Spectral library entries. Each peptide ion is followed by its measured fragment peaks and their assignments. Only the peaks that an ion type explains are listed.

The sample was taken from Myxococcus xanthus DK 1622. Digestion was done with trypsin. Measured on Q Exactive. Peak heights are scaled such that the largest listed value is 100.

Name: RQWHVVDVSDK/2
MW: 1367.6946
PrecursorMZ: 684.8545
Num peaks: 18
101.07 11 imm. Q
129.10 86 y1-H2O+
130.09 27 y1-NH3+
147.11 57 y1+
237.13 11 internal HV
244.13 11 y2-H2O+
262.14 38 y2+
331.16 13 y3-H2O+
349.17 67 y3+
354.19 12 b5++
448.24 39 y4+
461.24 62 b7++
563.26 16 y5+
662.34 13 y6+
676.34 12 parent-NH3++
707.37 32 b5+
806.45 15 b6+
921.47 100 b7+
Confidence in the match: confident, 99%

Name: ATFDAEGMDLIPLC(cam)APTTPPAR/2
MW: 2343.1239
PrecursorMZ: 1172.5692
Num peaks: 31
173.09 2 b2+
175.12 3 y1+
258.11 2 internal AEG
417.18 3 b4-H2O+
423.23 3 y4-NH3+
435.19 3 b4+
440.26 20 y4+
488.21 3 b5-H2O+
506.22 2 b5+
541.31 2 y5+
617.26 3 b6-H2O+
635.26 3 b6+
674.28 2 b7-H2O+
692.28 2 b7+
739.41 11 y7+
805.33 2 b8-H2O+
810.45 6 y8+
920.35 2 b9-H2O+
938.35 7 b9+
970.48 4 y9+
1033.43 5 b10-H2O+
1051.44 5 b10+
1146.51 3 b11-H2O+
1164.54 2 b11+
1180.61 100 y11+
1293.70 13 y12+
1406.78 6 y13+
1521.82 9 y14+
1652.84 2 y15+
1709.89 7 y16+
1838.91 3 y17+
Confidence in the match: confident, 99%

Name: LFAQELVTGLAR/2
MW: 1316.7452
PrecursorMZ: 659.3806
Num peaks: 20
101.07 10 imm. Q
120.08 65 imm. F
175.12 31 y1+
200.10 27 internal AQ
219.11 7 internal FA
233.16 100 a2+
246.16 8 y2+
258.11 8 internal QE
261.16 69 b2+
329.15 12 internal AQE
332.20 12 b3+
416.26 24 y4+
484.78 15 y9-H2O++
517.31 52 y5+
616.38 53 y6+
729.46 58 y7+
858.50 63 y8+
969.53 11 y9-NH3+
986.56 34 y9+
1057.60 74 y10+
Confidence in the match: confident, 99%

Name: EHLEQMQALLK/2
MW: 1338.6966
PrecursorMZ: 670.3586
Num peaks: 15
110.07 31 imm. H
129.10 31 y1-H2O+
130.09 23 y1-NH3+
147.11 43 y1+
249.10 95 b2-H2O+
260.20 31 y2+
267.11 100 b2+
362.18 20 b3-H2O+
380.19 34 b3+
605.83 21 y10++
661.35 17 parent-H2O++
831.48 19 y7+
960.52 38 y8+
967.43 19 b8+
1073.60 45 y9+
Confidence in the match: confident, 99%

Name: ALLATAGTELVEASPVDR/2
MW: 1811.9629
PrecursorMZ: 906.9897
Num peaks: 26
157.13 31 a2+
173.09 10 internal AT
175.12 51 y1+
185.13 76 b2+
268.17 16 internal LAT-H2O
286.18 9 internal LAT
298.21 64 b3+
357.21 12 internal LATA
369.25 17 b4+
452.29 25 b5-H2O+
470.30 11 b5+
486.27 46 y4+
523.33 17 b6-H2O+
573.30 37 y5+
644.34 40 y6+
773.38 61 y7+
810.44 10 b9-H2O+
872.45 47 y8+
985.53 43 y9+
1114.58 30 y10+
1215.62 28 y11+
1254.64 11 y12-H2O+
1272.64 100 y12+
1343.68 48 y13+
1444.73 49 y14+
1515.77 24 y15+
Confidence in the match: confident, 99%